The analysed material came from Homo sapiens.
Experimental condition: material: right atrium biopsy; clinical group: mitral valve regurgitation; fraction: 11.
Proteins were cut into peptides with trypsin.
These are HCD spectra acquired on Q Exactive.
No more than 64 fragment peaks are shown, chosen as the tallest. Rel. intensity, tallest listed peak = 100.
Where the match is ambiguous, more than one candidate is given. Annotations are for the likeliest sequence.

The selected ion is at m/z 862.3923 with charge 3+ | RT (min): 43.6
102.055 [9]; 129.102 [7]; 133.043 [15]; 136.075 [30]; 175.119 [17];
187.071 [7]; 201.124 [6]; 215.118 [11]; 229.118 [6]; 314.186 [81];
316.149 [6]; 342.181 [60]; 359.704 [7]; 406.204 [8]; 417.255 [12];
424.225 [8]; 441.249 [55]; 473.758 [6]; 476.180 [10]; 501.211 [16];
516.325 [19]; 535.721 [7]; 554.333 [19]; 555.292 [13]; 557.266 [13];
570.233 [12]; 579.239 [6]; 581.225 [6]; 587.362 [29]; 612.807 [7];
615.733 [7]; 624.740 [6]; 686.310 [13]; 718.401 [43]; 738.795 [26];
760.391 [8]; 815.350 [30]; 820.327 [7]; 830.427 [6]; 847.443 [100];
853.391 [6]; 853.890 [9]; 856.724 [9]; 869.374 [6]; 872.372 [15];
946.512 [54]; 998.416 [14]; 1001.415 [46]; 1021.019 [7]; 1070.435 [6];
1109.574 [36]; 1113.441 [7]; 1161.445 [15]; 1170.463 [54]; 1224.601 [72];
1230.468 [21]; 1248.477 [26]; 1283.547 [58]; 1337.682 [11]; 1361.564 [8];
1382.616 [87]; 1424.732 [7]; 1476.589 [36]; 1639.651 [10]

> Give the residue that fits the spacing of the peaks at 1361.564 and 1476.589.
Spacing 115.025 -> aspartate (D), residue mass 115.027.

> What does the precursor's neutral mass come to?
Mass (neutral) 2584.155 Da, computed as (m/z − 1.00728) × 3.

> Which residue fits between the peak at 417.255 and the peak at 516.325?
Gap: 99.070 | Match: valine (V) | Residue mass: 99.068

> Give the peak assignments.
- y1 +R, 175.119
- y3 +NK, 417.255
- y4 +V, 516.325
- y5 +A, 587.362
- y6 +M, 718.401
- y6²⁺, 359.704
- y7 +E, 847.443
- y7²⁺, 424.225
- y8 +V, 946.512
- y8²⁺, 473.758
- y9 +Y, 1109.574
- y9²⁺, 555.292
- y10 +D, 1224.601
- y10²⁺, 612.807
- y11 +I, 1337.682
- b5, 557.266
- b6 +E, 686.310
- b7 +E, 815.350
- b8 +G, 872.372
- b9 +E, 1001.415
- b9²⁺, 501.211
- b10 +C(cam), 1161.445
- b10²⁺, 581.225
- b11 +S, 1248.477
- b11²⁺, 624.740
- b12 +I, 1361.564
- b13 +D, 1476.589
- b13²⁺, 738.795
- b14 +Y, 1639.651
- b14²⁺, 820.327
- b11-H2O, 1230.468
- b11-H2O²⁺, 615.733
- int(EG), 187.071
- int(SI), 201.124
- int(ID), 229.118
- int(SID), 316.149
- int(C(cam)SID), 476.180
- immonium E, 102.055
- immonium C(cam), 133.043
- immonium Y, 136.075

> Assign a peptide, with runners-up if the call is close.
LRGDDEEGEC(cam)SIDYVEMAVNKR - very high, 99%